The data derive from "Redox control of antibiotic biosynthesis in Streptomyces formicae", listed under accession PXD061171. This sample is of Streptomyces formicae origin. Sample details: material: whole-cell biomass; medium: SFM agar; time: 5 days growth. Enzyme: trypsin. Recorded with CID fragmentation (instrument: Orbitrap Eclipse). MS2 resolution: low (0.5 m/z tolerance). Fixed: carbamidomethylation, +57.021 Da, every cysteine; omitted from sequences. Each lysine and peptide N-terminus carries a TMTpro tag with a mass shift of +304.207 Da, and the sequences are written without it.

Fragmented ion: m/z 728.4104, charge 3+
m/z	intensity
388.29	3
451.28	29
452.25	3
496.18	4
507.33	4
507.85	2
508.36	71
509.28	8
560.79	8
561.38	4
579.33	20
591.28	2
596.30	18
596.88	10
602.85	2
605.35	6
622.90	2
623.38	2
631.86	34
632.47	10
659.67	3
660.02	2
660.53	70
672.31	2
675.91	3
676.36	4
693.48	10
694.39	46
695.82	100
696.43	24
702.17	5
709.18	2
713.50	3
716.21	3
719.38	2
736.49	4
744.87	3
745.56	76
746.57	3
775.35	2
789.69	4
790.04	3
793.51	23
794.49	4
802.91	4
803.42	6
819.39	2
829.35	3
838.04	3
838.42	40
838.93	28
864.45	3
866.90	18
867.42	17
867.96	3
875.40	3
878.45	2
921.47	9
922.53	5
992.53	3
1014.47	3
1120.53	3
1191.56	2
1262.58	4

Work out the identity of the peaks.
451.28  y1 +K
508.36  y2 +G
579.33  y3 +A
694.39  y4 +D
793.51  y5 +V
864.45  y6 +A
921.47  y7 +G
992.53  y8 +A
596.88  y10^2 +EA
591.28  b4
878.45  b7 +SSL
1120.53  b9 +LE
560.79  b9^2
1191.56  b10 +A
596.30  b10^2
1262.58  b11 +A
631.86  b11^2
660.53  b12^2 +G
695.82  b13^2 +A
745.56  b14^2 +V
802.91  b15^2 +D
838.42  b16^2 +A
866.90  b17^2 +G
676.36  y4-H2O
452.25  y1+i
509.28  y2+i
794.49  y5+i
922.53  y7+i

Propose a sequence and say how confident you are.
ASGASSLLEAAGAVDAGK (0.99)

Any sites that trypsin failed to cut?
Missed sites: 0.

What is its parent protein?
Heme ABC transporter, cell surface heme and hemoprotein receptor HmuT (KY5_2270, A0A291Q6W2), residues 232 to 249.

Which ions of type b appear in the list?
b4, b7, b9, b10, b11, b12, b13, b14, b15, b16 and b17.

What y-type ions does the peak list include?
y1, y2, y3, y4, y5, y6, y7, y8 and y10.